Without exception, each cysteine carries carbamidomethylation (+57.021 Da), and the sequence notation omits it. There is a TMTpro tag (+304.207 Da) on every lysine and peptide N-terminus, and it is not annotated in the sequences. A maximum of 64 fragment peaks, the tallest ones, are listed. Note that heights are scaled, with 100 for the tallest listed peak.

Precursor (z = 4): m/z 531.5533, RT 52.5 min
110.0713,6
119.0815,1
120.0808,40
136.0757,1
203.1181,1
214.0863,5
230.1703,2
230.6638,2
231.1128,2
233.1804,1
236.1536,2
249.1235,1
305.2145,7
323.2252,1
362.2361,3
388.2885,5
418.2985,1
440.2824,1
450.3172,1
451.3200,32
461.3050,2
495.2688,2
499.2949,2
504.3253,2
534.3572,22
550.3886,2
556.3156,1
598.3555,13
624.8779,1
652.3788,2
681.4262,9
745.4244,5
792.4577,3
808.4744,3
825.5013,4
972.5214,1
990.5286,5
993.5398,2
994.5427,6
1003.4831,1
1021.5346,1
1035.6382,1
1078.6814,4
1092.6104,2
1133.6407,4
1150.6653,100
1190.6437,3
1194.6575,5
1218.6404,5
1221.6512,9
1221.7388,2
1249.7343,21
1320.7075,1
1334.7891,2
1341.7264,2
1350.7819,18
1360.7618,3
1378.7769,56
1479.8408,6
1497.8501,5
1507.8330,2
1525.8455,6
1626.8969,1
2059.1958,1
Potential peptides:
1) GHGLRPLDVEFM(ox)K 99%
Modifications: oxidation on M12; Formula: C83[13C]14H157N21[15N]4O25S; Theoretical neutral mass: 2122.1854 Da; Intensity explained: 78%; Cleavages seen: 10 of 12; Organism: Rattus norvegicus; Neutral mass: 2122.184 Da
Matched peaks: y1 (451.3200), y2 (598.3555), y3 (745.4244), b1 (362.2361), b2 (499.2949), b3 (556.3156), b5 (825.5013), b7 (1035.6382), b8 (1150.6653), b9 (1249.7343), b10 (1378.7769), b11 (1525.8455), y2-CH4SO (534.3572), y3-CH4SO (681.4262), b5-NH3 (808.4744), b8-NH3 (1133.6407), b10-H2O (1360.7618), b11-H2O (1507.8330), a9 (1221.7388), a10 (1350.7819), a11 (1497.8501), imm H (110.0713), imm F (120.0808), cleaved tag (305.2145)

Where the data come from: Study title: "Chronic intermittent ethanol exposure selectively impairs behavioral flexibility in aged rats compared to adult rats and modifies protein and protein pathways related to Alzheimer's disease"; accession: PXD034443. organism=Rattus norvegicus. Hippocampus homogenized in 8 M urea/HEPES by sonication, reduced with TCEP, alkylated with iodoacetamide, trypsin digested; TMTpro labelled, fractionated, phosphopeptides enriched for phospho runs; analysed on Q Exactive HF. Sample conditions: material: hippocampus; time: aged (70 weeks old at start); tmt mix: ethanol gavage and water gavage rats; fraction: 7. For digestion, trypsin was used. MS/MS acquired on Q Exactive HF.